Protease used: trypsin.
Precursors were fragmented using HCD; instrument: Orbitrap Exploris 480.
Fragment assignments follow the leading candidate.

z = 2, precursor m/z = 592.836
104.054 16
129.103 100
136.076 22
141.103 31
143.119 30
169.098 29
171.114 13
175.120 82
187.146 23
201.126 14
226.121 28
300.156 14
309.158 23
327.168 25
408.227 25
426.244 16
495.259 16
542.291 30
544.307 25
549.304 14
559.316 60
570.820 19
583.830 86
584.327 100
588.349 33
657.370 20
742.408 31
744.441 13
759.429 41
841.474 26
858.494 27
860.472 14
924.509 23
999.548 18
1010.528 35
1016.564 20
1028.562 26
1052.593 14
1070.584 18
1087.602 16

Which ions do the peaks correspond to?
175.120 y1 | 559.316 y4 | 759.429 y6 | 858.494 y7 | 1016.564 y9 | 1087.602 y10 | 544.307 y10++ | 169.098 b2 | 226.121 b3 | 327.168 b4 | 1010.528 b10 | 542.291 y4-NH3 | 742.408 y6-NH3 | 841.474 y7-NH3 | 999.548 y9-NH3 | 1070.584 y10-NH3 | 309.158 b4-H2O | 408.227 b5-H2O | 495.259 b6-H2O | 141.103 a2 | 583.830 p-H2O++ | 584.327 p-NH3++ | 201.126 internal TV | 104.054 immonium M

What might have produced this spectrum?
* PAGTVSIPMRR, 99%